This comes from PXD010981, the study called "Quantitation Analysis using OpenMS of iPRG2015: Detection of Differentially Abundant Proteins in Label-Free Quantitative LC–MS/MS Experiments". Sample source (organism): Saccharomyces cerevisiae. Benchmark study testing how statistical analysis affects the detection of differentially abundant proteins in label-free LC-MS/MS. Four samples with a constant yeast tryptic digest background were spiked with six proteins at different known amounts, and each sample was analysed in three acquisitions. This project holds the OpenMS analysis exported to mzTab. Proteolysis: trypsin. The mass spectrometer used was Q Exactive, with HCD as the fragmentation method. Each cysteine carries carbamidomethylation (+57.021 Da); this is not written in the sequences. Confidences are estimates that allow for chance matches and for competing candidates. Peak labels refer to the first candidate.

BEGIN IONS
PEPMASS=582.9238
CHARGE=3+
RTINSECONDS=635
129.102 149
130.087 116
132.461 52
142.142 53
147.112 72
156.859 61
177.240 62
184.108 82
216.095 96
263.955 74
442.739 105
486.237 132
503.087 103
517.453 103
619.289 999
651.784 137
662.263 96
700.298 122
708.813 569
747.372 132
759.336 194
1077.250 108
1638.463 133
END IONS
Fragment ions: y1 = 147.112, y5 = 619.289, y6 = 747.372, y8++ = 486.237, y11++ = 651.784, y12++ = 708.813, y13++ = 759.336, y1-H2O = 129.102, y1-NH3 = 130.087, y12-NH3++ = 700.298, internal TN = 216.095
Peptide: AGTTNDDTSHKPCSQK (confidence 0.90)
Molecular formula: C68H111N23O29S | Calculated monoisotopic mass: 1745.7639 Da | Precursor mass error: -8.2 ppm | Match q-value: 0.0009 | From protein: Serine/threonine-protein kinase HAL5 (HAL5, P38970) | Location: 486-501 | Species: Saccharomyces cerevisiae | Order taken from the database: A1-T3, D6-T8, S9-H10, P12-Q15